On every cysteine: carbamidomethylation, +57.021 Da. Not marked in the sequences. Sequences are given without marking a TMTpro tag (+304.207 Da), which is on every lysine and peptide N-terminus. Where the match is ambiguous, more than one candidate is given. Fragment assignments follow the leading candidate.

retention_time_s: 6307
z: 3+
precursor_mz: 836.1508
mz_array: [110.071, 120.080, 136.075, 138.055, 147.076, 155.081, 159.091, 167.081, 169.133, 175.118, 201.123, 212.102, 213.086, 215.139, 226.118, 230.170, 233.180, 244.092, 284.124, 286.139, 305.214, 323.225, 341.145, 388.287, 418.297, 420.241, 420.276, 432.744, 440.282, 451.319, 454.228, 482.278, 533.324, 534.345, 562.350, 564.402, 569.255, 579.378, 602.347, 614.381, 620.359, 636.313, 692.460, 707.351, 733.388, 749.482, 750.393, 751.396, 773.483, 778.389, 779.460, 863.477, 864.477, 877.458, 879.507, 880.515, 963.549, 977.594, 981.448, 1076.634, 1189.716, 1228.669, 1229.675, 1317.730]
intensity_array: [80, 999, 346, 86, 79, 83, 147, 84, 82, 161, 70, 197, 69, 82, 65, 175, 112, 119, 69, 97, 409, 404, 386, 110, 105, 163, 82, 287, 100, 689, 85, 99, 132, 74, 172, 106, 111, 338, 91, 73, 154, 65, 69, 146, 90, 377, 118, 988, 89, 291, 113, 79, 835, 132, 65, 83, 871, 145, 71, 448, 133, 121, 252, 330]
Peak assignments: 451.319 = y(1), 579.378 = y(2), 692.460 = y(3), 749.482 = y(4), 977.594 = y(6), 1317.730 = y(9), 420.241 = b(1), 533.324 = b(2), 620.359 = b(3), 751.396 = b(4), 864.477 = b(5), 963.549 = b(6), 1076.634 = b(7), 1189.716 = b(8), 562.350 = y(2)-17, 602.347 = b(3)-18, 733.388 = b(4)-18, 201.123 = internal LS, 212.102 = internal PN, 244.092 = internal NE, 286.139 = internal IDG, 341.145 = internal PNE, 454.228 = internal LPNE, 569.255 = internal PNEID, 305.214 = cleaved tag
Call: DLSMIVLLPNEIDGLQK
Reliability: almost certain, 99%
Molecular formula: C100[13C]14H194N22[15N]4O33S | Mass error: -2.7 ppm | Share of listed intensity explained: 56% | Backbone bonds with an ion: 13 of 16 | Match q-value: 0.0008 | Neutral mass: 2505.431 Da | Order not fixed by the main ion series: P9-E11, I12-D13

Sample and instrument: Organism of origin: Homo sapiens. The digesting enzyme was trypsin. Instrument = Orbitrap Exploris 480; fragmentation = HCD.